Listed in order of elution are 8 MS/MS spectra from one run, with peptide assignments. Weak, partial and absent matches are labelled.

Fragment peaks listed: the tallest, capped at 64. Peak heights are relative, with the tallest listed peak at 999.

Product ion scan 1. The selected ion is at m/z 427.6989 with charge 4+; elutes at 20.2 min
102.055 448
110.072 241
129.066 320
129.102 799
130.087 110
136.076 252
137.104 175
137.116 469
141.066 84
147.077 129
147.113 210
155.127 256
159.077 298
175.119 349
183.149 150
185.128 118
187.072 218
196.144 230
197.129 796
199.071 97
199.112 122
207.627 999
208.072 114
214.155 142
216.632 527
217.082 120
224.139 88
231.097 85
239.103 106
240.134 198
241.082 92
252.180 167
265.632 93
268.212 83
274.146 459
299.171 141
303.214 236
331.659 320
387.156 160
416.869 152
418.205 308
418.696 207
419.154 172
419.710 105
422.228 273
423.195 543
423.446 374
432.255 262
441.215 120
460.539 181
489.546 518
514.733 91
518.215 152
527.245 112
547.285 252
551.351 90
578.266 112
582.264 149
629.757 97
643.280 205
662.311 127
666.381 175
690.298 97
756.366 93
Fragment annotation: 102.06 imm(E), 175.12 y1, 199.07 internal-SE-H2O, 207.63 y3-H2O++, 214.16 a2, 216.63 y3++, 217.08 internal-SE, 224.14 b2-H2O, 265.63 y4-NH3++, 274.15 y4++, 303.21 y2, 331.66 y5++, 423.20 parent-H2O++++, 423.45 parent-H2O++++ isotope, 432.26 y3, 460.54 y11+++, 489.55 y12+++, 514.73 b9-H2O++, 518.22 y8++, 527.25 y13+++, 547.29 y4, 582.26 y9++, 629.76 b11-H2O++, 662.31 y5, 690.30 y11++
Sequence: QISSEKEEDDN[+0.9840]EKR, 0.99

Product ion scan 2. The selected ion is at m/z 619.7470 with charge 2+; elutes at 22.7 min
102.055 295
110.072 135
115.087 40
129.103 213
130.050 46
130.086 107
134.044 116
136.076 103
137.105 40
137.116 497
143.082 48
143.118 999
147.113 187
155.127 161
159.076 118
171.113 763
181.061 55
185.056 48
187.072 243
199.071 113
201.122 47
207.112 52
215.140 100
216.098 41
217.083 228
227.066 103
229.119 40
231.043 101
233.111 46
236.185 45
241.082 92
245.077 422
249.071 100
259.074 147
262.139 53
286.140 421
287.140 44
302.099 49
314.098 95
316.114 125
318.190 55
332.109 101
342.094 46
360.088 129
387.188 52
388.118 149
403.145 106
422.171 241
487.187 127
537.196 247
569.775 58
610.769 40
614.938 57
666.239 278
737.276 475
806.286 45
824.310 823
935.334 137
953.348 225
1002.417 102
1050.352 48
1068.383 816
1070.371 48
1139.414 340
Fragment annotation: 102.06 imm(E), 129.10 y1-H2O, 130.09 y1-NH3, 143.12 a2, 147.11 y1, 159.08 internal-SA, 171.11 b2, 187.07 internal-AD, 199.07 internal-ES-H2O, 217.08 internal-ES, 227.07 internal-DE-H2O, 245.08 internal-DE, 262.14 y2, 286.14 b3, 314.10 internal-DES-H2O, 316.11 internal-ADE, 332.11 internal-DES, 403.15 internal-ADES, 422.17 y3, 537.20 y4, 666.24 y5, 737.28 y6, 824.31 y7, 935.33 y8-H2O, 953.35 y8, 1068.38 y9, 1139.41 y10
Sequence: VADESAEN[+0.9840]C[+57.0215]DK, 0.99

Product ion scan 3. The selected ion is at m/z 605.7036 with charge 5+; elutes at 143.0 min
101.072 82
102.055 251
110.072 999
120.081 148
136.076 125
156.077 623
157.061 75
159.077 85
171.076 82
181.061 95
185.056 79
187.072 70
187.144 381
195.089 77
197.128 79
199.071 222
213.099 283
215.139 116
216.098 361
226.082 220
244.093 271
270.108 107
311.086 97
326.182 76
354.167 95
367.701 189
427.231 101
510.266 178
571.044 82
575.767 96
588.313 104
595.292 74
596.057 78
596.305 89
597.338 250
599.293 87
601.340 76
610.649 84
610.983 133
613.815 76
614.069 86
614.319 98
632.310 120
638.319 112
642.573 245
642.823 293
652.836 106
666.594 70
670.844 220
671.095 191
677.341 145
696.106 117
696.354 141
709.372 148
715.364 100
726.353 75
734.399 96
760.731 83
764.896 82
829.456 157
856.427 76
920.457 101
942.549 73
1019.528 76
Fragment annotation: 101.07 imm(Q), 102.06 imm(E), 110.07 imm(H), 120.08 imm(F), 156.08 y1, 159.08 internal-DA-CO, 187.07 internal-DA, 187.14 internal-TL-CO, 195.09 y2-H2O, 197.13 internal-TL-H2O, 213.10 y2, 215.14 internal-TL, 216.10 a2, 226.08 b2-H2O, 244.09 b2, 326.18 y3, 367.70 y7++, 427.23 y4, 510.27 y10++, 588.31 y12++, 597.34 y6, 610.65 y17+++, 610.98 y17+++ isotope, 652.84 y13++, 677.34 y19+++, 709.37 y14++, 734.40 y7, 760.73 y21+++, 764.90 y15-NH3++, 856.43 y24+++, 920.46 y9, 1019.53 y10
Sequence: NETLDATHLAEFHQIEGVVADHGLTLGH, 0.99

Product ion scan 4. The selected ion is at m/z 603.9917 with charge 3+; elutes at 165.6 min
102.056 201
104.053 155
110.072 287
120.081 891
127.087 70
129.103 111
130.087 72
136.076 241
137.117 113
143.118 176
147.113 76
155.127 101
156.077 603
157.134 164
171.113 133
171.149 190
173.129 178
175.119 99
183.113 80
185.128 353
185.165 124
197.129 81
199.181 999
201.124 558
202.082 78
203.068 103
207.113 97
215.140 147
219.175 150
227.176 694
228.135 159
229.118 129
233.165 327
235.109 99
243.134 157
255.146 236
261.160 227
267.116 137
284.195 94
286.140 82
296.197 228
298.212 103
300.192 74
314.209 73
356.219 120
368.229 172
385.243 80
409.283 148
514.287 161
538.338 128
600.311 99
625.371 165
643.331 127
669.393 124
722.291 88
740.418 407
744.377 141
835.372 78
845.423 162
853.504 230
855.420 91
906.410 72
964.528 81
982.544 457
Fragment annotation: 110.07 imm(H), 156.08 y1, 199.18 a2, 227.18 b2, 255.15 y2, 284.20 internal-GLL, 296.20 internal-LLS-H2O, 300.19 internal-SLV, 314.21 internal-LLS, 368.23 y3, 409.28 b4-H2O, 538.34 y5, 625.37 y6, 855.42 y8
Sequence: LLLSLVNSDDDSGLLVH, 0.90

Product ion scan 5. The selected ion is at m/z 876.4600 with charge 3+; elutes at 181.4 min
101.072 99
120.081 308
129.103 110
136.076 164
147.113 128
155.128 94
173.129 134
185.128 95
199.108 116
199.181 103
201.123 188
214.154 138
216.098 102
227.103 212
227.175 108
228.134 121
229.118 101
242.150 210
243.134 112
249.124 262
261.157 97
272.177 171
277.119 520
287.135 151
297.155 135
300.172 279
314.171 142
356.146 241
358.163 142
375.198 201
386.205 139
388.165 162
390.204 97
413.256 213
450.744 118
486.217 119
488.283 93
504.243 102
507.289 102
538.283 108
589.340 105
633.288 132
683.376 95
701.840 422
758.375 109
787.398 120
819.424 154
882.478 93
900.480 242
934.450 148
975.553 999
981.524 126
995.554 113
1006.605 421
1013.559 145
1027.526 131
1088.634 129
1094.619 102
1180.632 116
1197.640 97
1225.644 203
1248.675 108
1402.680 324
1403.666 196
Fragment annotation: 129.10 y1-H2O, 147.11 y1, 216.10 b3, 228.13 internal-GAV, 261.16 y2, 287.14 b4, 356.15 internal-PEE, 358.16 internal-ELD, 375.20 y3, 386.21 b5, 488.28 y4, 589.34 y5, 701.84 y12++, 758.38 y13++, 787.40 b10, 819.42 y7, 882.48 b11-H2O, 900.48 b11, 934.45 y8, 995.55 b12-H2O, 1013.56 b12, 1094.62 b13-H2O, 1197.64 y23-H2O++, 1402.68 y12
Sequence: TGGAVGASSVLLVLPEELDTETINNK, 0.90

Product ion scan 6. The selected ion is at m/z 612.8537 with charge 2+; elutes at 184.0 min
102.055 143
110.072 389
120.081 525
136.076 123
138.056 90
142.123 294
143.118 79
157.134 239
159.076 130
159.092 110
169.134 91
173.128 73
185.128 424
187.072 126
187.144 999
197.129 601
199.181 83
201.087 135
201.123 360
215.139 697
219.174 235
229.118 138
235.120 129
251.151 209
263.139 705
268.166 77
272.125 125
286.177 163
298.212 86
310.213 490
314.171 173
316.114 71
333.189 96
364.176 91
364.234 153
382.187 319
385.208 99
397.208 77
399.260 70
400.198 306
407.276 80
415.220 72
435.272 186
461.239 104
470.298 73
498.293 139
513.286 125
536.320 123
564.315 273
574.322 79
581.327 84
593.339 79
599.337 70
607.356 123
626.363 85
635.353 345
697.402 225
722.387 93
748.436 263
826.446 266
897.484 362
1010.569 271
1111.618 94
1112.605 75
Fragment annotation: 102.06 imm(E), 110.07 imm(H), 120.08 imm(F), 157.13 internal-LA-CO, 185.13 internal-LA, 187.14 a2, 197.13 b2-H2O, 201.09 internal-AE, 215.14 b2, 235.12 internal-HP, 251.15 internal-LH, 263.14 y2, 268.17 internal-TLA-H2O, 272.13 internal-AEA, 286.18 internal-TLA, 298.21 internal-ALL, 310.21 b3-H2O, 314.17 internal-LAE, 364.23 internal-LLH, 382.19 y3-H2O, 385.21 internal-LAEA, 399.26 b4, 400.20 y3, 415.22 internal-TLAE, 435.27 internal-ALLH, 513.29 y4, 581.33 b6-H2O, 599.34 b6, 626.36 y5, 697.40 y6, 826.45 y7, 897.48 y8, 1010.57 y9, 1111.62 y10
Sequence: ITLAEALLHPF, 0.99

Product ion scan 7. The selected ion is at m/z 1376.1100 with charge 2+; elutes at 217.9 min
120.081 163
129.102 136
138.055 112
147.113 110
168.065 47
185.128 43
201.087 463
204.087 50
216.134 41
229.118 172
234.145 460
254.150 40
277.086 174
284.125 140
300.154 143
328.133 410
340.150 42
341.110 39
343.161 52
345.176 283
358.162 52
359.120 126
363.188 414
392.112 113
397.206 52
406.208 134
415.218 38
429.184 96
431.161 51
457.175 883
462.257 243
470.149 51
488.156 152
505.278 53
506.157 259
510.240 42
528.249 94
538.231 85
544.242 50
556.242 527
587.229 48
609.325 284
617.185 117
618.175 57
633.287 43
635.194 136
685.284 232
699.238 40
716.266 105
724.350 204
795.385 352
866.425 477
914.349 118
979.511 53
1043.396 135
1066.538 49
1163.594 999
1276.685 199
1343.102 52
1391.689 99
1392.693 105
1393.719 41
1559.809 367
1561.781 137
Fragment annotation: 120.08 imm(F), 129.10 y1-H2O, 147.11 y1, 185.13 internal-IA, 201.09 internal-AE, 216.13 y2-H2O, 229.12 internal-EV, 234.15 y2, 284.13 internal-PAD, 300.15 internal-AEV, 340.15 internal-EVE-H2O, 345.18 y3-H2O, 358.16 internal-EVE, 363.19 y3, 397.21 internal-PADL, 429.18 internal-EMPA, 462.26 y4, 609.33 y5, 724.35 y6, 795.39 y7, 866.43 y8, 914.35 b8-H2O, 979.51 y9, 1043.40 b9-H2O, 1066.54 y10, 1163.59 y11, 1276.69 y12, 1559.81 y15
Sequence: C[+57.0215]IAEVEN[+0.9840]DEMPADLPSLAADFVESK, 0.75; alternatively C[+57.0215]IAEVENDEMPADLPSLAADFVESK selected as M+1, 0.10
Deamidation and a 13C precursor both add about 1 Da.

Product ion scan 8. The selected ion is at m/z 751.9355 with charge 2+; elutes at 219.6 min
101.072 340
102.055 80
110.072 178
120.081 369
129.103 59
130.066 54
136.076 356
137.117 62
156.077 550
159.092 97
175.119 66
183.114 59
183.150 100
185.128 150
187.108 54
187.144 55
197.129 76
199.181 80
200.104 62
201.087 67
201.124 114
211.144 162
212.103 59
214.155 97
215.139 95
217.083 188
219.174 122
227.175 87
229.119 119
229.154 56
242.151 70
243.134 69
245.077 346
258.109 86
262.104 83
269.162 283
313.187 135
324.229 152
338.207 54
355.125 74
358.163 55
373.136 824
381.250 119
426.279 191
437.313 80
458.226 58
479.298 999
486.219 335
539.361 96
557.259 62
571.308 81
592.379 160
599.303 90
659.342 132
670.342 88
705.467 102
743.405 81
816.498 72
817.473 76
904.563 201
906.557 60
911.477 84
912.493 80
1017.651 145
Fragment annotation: 101.07 imm(Q), 102.06 imm(E), 110.07 imm(H), 156.08 y1, 183.15 internal-LP-CO, 185.13 internal-LA, 199.18 internal-IL-CO, 200.10 internal-AQ, 211.14 internal-LP, 214.16 internal-QI-CO, 217.08 a2, 227.18 internal-IL, 242.15 internal-QI, 245.08 b2, 258.11 internal-EQ, 269.16 y2, 313.19 internal-LAQ, 324.23 internal-LLP, 355.13 b3-H2O, 373.14 b3, 437.31 internal-LLPL, 458.23 a4, 479.30 y4, 486.22 b4, 571.31 a5, 592.38 y5, 599.30 b5, 670.34 b6, 705.47 y6, 816.50 y7-NH3, 904.56 y8, 911.48 b8, 1017.65 y9
Sequence: DEQILAQLLPLLH, 0.99

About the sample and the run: Sample organism: Homo sapiens. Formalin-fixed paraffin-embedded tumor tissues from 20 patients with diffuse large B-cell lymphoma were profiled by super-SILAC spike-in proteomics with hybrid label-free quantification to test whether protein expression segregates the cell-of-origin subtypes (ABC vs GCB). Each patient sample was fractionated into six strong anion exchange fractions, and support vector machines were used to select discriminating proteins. Sample details: material: formalin-fixed paraffin-embedded tumor tissue; clinical group: diffuse large B-cell lymphoma; mixed: patient tumor and super-SILAC cell line standard; extract: tryptic peptides, strong anion exchange fractionation. Spectra were acquired by HCD fragmentation.